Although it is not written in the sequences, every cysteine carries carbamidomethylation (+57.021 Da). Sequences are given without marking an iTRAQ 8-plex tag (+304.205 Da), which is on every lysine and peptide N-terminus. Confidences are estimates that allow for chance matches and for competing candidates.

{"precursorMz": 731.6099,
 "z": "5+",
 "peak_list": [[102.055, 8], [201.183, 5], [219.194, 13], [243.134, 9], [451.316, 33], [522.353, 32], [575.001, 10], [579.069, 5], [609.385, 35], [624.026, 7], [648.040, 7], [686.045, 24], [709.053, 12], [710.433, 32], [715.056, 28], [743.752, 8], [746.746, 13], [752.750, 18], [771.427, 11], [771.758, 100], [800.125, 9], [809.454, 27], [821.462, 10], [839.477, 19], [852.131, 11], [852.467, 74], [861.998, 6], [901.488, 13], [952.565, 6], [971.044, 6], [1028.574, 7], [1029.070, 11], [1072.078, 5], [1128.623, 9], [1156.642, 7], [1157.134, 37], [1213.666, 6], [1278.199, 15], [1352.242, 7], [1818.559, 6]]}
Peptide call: RVVSTEQGKEFADSLGIEFLETSAK
Confidence in the match: near certain, 99%
PTMs: only the fixed ones
Chemical formula: C141[13C]21H265N40[15N]3O51
Monoisotopic mass: 3653.0080 Da
Mass error: +1.4 ppm
Matched intensity: 84%
Bonds covered: 15 of 24
Neutral mass: 3653.013 Da
Order taken from the database: R1-E10
Identified fragments: [(771.758, "b16 3+"), (852.467, "b18 3+"), (1157.134, "b16 2+"), (609.385, "y3"), (451.316, "y1"), (710.433, "y4"), (522.353, "y2"), (715.056, "b14 3+"), (809.454, "b17 3+"), (686.045, "b13 3+"), (839.477, "y5"), (752.750, "b15 3+"), (1278.199, "b18 2+"), (901.488, "b19 3+"), (1029.070, "b13 2+ isotope"), (821.462, "y5-H2O"), (575.001, "b10 3+"), (1128.623, "b15 2+"), (243.134, "internal IE"), (102.055, "Imm-E"), (624.026, "b11 3+"), (1028.574, "b13 2+"), (971.044, "b12 2+"), (1213.666, "b17 2+"), (861.998, "b10 2+"), (952.565, "y6"), (1072.078, "b14 2+")]

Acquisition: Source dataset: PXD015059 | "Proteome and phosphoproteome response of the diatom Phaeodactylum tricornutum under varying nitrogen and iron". The sample comes from Phaeodactylum tricornutum. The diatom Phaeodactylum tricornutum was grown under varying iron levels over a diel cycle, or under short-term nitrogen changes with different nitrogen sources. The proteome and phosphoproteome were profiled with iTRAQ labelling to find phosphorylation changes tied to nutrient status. Trypsin digestion, iTRAQ 8-plex labelling, fractionation, IMAC phosphopeptide enrichment for phospho runs, LC-MS/MS on LTQ Orbitrap Velos or Velos Pro. Instrument: LTQ Orbitrap Velos.